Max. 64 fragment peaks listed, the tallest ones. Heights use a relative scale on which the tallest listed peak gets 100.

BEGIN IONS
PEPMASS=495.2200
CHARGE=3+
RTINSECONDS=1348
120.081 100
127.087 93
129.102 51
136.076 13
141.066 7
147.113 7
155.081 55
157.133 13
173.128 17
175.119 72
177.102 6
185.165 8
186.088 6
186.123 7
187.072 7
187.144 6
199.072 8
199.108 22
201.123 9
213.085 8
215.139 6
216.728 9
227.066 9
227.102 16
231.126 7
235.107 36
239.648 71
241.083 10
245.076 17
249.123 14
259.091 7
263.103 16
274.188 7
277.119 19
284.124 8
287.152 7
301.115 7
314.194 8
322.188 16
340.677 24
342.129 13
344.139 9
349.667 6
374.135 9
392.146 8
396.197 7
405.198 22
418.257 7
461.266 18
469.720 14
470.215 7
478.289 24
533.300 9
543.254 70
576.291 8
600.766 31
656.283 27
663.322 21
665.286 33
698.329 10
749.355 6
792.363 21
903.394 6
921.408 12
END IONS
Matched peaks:
mz,ion
175.119,y1
478.289,y3
239.648,y3++
340.677,y5++
405.198,y6++
469.720,y7++
543.254,y8++
600.766,y9++
665.286,y10++
155.081,b2
284.124,b3
314.194,y2-NH3
461.266,y3-NH3
576.291,y4-NH3
663.322,y5-NH3
792.363,y6-NH3
396.197,y6-H2O++
921.408,y7-NH3
656.283,y10-H2O++
127.087,a2
199.108,int(PE-CO)
227.066,int(ED-H2O)
227.102,int(PE)
235.107,int(DF-CO)
241.083,int(EE-H2O)
245.076,int(ED)
249.123,int(FE-CO)
259.091,int(EE)
263.103,int(DF)
277.119,int(FE)
342.129,int(PED)
374.135,int(EDF-H2O)
392.146,int(EDF)
120.081,immonium F
Hits: {"GPEDFEESDFRR": "99%"}
Modified residues: none
Mass error: +0.4 ppm
Protein: Aldo-keto reductase yakc [NADP(+)] (AA0117_g10510, A0A177DGT1)
Location: 219-230
Observed mass: 1482.638 Da
Residues the ladder does not order: G1-P2, S8-D9, F10-R11

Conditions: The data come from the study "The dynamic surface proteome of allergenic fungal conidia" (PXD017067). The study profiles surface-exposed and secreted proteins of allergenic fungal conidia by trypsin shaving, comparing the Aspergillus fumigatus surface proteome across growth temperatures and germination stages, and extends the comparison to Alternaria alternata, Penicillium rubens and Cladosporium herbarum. Recorded for this sample: organism: Alternaria alternata; material: resting conidia. The proteins had been digested by trypsin. The experiment used Q Exactive as its mass spectrometer.